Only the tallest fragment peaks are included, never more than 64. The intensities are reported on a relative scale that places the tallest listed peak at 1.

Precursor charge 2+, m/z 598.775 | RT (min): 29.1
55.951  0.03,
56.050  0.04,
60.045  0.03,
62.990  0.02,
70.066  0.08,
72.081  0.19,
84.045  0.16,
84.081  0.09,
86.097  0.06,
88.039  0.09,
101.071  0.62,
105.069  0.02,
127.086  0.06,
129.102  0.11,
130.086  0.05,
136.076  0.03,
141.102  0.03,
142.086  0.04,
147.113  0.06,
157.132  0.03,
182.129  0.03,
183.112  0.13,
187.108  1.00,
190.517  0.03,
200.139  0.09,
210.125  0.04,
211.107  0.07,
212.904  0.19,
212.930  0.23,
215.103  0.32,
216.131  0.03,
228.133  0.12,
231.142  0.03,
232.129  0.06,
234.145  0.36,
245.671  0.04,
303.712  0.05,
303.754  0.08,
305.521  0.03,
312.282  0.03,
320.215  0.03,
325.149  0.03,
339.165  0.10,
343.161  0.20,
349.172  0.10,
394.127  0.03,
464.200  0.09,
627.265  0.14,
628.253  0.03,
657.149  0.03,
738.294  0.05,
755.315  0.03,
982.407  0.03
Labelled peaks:
mz,ion
147.113,y1 +K
234.145,y2 +S
349.172,y3 +D
464.200,y4 +D
627.265,y5 +Y
755.315,y6 +Q
215.103,b2 +DV
343.161,b3 +Q
129.102,y1-H2O
130.086,y1-NH3
216.131,y2-H2O
738.294,y6-NH3
325.149,b3-H2O
88.039,a1
187.108,a2
200.139,int(VQ-CO)
228.133,int(VQ)
394.127,int(YDD)
60.045,Imm-S
72.081,Imm-V
84.045,Imm-Q-NH3
84.081,Imm-K-NH3
101.071,Imm-Q
136.076,Imm-Y
Possible identities:
1. DVQVQYDDSK | 0.99
Modified residues: none; Explained intensity: 71%; Bonds covered: 8 of 9; Order not fixed by the main ion series: D1-V2

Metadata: The sample was taken from Fructobacillus tropaeoli. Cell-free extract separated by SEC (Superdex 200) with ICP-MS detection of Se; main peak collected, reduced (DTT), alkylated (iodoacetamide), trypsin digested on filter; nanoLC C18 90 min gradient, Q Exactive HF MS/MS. Conditions of this sample: strain: CRL 2034; material: cell-free extract; medium: MRSf; time: 24 h growth; extract: size-exclusion chromatography selenium peak fraction, trypsin digest. Proteolysis was carried out with trypsin. Fragmentation by HCD; spectra measured on Q Exactive HF.